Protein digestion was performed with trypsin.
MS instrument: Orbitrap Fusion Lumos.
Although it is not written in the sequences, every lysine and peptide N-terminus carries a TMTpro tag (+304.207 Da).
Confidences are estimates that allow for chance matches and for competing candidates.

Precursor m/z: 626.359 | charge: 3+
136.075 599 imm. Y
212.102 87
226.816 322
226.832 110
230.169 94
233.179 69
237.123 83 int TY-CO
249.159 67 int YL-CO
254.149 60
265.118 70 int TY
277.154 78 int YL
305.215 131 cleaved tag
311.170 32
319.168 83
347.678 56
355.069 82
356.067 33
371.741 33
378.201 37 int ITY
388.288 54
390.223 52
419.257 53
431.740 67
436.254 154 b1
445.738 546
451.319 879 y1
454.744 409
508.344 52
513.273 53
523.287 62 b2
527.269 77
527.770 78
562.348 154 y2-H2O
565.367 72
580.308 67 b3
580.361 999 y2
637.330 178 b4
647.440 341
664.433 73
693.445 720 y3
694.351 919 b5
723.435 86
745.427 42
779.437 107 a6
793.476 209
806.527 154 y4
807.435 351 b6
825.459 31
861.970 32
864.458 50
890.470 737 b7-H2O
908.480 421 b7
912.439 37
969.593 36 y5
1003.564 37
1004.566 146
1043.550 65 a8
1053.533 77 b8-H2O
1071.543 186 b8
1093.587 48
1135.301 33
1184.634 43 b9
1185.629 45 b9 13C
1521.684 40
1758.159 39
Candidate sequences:
1) MSGGGITYLLEK - confident
Modifications: only the fixed ones
Elemental formula: C72[13C]14H143N15[15N]4O24S
Matched intensity: 66%
Cleavages seen: 11 of 11